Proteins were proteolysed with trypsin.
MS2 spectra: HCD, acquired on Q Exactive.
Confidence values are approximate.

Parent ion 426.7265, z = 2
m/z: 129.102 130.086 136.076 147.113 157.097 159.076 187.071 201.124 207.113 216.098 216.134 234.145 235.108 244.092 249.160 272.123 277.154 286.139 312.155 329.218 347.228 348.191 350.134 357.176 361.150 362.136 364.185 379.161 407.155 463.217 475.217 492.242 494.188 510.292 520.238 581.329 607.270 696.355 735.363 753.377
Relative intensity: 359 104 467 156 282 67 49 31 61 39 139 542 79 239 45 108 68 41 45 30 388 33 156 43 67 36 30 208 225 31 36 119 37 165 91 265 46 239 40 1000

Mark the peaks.
147.113 [y1]; 234.145 [y2]; 347.228 [y3]; 510.292 [y4]; 581.329 [y5]; 696.355 [y6]; 753.377 [y7]; 157.097 [b2]; 272.123 [b3]; 130.086 [y1-NH3]; 216.134 [y2-H2O]; 329.218 [y3-H2O]; 735.363 [y7-H2O]; 129.102 [a2]; 159.076 [int(DA-CO)]; 187.071 [int(DA)]; 201.124 [int(LS)]; 207.113 [int(AY-CO)]; 235.108 [int(AY)]; 244.092 [int(GDA)]; 249.160 [int(YL-CO)]; 277.154 [int(YL)]; 348.191 [int(AYL)]; 350.134 [int(DAY)]; 364.185 [int(YLS)]; 407.155 [int(GDAY)]; 463.217 [int(DAYL)]; 136.076 [immonium Y]

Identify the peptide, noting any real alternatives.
{"VGDAYLSK": "confident"}

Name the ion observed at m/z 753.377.
The ion at m/z 753.377 is y7, corresponding to the last 7 residues (GDAYLSK), charge 1+.